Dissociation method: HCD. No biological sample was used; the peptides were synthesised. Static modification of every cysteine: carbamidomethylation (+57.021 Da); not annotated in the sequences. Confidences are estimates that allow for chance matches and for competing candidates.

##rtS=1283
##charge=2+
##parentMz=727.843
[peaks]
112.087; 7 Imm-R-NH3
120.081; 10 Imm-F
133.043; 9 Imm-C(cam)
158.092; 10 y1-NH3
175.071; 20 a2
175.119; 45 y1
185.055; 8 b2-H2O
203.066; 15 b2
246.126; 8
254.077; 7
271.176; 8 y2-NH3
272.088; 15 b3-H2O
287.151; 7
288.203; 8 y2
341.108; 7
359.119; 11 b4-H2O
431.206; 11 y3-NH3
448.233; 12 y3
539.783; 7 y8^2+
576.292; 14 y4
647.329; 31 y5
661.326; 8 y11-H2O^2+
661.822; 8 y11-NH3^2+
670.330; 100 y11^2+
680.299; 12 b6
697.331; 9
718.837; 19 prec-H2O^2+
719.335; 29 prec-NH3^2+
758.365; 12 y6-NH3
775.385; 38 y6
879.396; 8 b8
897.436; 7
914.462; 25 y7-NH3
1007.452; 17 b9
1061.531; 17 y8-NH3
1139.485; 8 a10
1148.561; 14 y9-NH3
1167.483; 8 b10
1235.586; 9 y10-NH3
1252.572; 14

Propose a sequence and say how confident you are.
DSSSFRQAQCLR (confidence 0.99)

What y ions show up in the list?
y1, y2, y3, y4, y5, y6, y8 and y11.

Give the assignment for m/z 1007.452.
The peak at m/z 1007.452 belongs to b9, i.e. the first 9 residues (DSSSFRQAQ), charge 1+.

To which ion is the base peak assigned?
m/z 670.330 corresponds to y11^2+, i.e. the last 11 residues (SSSFRQAQCLR), charge 2+.